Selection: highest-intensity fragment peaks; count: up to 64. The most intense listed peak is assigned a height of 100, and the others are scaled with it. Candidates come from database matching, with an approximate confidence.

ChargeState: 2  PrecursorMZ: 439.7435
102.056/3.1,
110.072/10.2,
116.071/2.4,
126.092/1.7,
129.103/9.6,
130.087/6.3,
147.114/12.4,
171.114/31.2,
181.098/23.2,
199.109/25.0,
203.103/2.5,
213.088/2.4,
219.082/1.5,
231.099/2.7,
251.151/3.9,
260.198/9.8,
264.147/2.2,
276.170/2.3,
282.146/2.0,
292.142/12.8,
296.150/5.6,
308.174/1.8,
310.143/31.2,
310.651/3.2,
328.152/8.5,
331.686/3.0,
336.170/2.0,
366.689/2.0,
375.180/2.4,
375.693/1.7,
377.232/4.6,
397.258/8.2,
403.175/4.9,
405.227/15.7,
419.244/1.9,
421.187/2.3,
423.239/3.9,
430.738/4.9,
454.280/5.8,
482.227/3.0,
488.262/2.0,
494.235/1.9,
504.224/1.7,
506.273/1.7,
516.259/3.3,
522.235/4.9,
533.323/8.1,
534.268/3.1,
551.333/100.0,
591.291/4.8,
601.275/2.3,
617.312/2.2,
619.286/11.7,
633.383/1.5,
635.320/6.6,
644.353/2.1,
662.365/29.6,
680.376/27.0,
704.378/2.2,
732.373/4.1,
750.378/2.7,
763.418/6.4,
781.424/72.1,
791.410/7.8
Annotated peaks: 147.114 [y1], 260.198 [y2], 397.258 [y3], 454.280 [y4], 551.333 [y5], 276.170 [y5++], 680.376 [y6], 781.424 [y7], 199.109 [b2], 328.152 [b3], 482.227 [b5], 619.286 [b6], 310.143 [b6++], 732.373 [b7], 366.689 [b7++], 129.103 [y1-H2O], 130.087 [y1-NH3], 662.365 [y6-H2O], 331.686 [y6-H2O++], 763.418 [y7-H2O], 181.098 [b2-H2O], 601.275 [b6-H2O], 171.114 [a2], 591.291 [a6], 704.378 [a7], 430.738 [precursor-H2O++], 203.103 [internal TE-CO], 213.088 [internal TE-H2O], 231.099 [internal TE], 251.151 [internal HL], 292.142 [internal PGH], 308.174 [internal GHL], 405.227 [internal PGHL], 421.187 [internal EPGH], 102.056 [immonium E], 110.072 [immonium H]
First choice: PTEPGHLK
Match confidence: 0.99
Runners-up: n/a
Theoretical neutral mass: 877.4658 Da; Intensity explained: 85%; Neutral mass: 877.472 Da; Specificity: one end was not made by the enzyme; Order taken from the database: none

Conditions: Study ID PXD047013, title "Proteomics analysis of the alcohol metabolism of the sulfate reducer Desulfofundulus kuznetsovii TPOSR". Species of origin: Desulfofundulus sp. TPOSR. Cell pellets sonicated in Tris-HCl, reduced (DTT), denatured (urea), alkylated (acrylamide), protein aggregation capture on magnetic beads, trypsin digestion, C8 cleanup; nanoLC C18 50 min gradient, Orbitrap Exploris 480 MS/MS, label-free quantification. The sample: strain: TPOSR (DSM 110707); genome: GCF_011393055.1; material: cells; treatment: methanol (20 mM) as electron donor; time: mid-exponential phase. Digested with trypsin. Data were collected with HCD fragmentation on Orbitrap Exploris 480.